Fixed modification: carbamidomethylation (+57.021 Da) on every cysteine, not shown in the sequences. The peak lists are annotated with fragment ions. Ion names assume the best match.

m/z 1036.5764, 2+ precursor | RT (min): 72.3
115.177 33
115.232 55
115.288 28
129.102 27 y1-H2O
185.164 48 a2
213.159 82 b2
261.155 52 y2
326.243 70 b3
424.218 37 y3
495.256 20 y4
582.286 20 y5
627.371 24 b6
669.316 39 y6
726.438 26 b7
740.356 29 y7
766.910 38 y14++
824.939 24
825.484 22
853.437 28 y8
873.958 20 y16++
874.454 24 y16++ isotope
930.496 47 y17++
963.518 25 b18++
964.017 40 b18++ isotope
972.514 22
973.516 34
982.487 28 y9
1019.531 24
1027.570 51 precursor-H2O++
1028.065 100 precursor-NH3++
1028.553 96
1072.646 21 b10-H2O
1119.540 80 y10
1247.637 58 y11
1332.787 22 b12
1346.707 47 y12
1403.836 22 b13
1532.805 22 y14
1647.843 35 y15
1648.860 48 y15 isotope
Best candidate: LVLVDSVVKHELASSAYNK - 99%
Modifications: none; Molecular formula: C93H154N24O29; Error: +3.3 ppm; Explained intensity: 78%; Backbone bonds with an ion: 17 of 18; Neutral mass: 2071.138 Da

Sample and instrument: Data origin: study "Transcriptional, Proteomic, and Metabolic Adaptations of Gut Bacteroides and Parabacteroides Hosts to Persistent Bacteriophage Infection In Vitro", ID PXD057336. Proteins were cut into peptides with trypsin. Fragmentation by HCD; spectra measured on Orbitrap Exploris 480.